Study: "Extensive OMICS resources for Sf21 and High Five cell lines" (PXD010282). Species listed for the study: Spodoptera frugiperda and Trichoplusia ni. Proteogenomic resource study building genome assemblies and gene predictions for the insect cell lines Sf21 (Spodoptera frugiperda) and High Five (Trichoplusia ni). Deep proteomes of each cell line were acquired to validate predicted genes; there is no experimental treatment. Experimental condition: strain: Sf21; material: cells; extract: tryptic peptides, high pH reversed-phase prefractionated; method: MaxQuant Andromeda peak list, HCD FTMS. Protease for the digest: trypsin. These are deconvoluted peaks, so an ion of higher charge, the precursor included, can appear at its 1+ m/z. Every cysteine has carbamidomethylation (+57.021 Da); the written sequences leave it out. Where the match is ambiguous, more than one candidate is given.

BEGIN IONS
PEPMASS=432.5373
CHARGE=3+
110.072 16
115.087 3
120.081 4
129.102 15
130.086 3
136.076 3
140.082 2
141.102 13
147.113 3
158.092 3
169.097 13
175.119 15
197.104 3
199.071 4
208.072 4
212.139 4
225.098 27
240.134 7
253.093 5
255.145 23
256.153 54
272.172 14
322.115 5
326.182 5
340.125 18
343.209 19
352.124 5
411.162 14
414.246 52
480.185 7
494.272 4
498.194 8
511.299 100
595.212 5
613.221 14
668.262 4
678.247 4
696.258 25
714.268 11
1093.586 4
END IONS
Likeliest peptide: SHDASDTAPAAPR (near certain, 99%)
Intensity explained: 88%
Precursor neutral mass: 1294.590 Da
Peak annotations: 175.119 [y1], 272.172 [y2], 343.209 [y3], 414.246 [y4], 511.299 [y5], 256.153 [y5++], 225.098 [b2], 340.125 [b3], 411.162 [b4], 498.194 [b5], 613.221 [b6], 714.268 [b7], 158.092 [y1-NH3], 255.145 [y2-NH3], 326.182 [y3-NH3], 494.272 [y5-NH3], 322.115 [b3-H2O], 480.185 [b5-H2O], 595.212 [b6-H2O], 696.258 [b7-H2O], 197.104 [a2], 141.102 [int(AP-CO)], 169.097 [int(AP)], 240.134 [int(APA)], 253.093 [int(HD)], 110.072 [immonium H]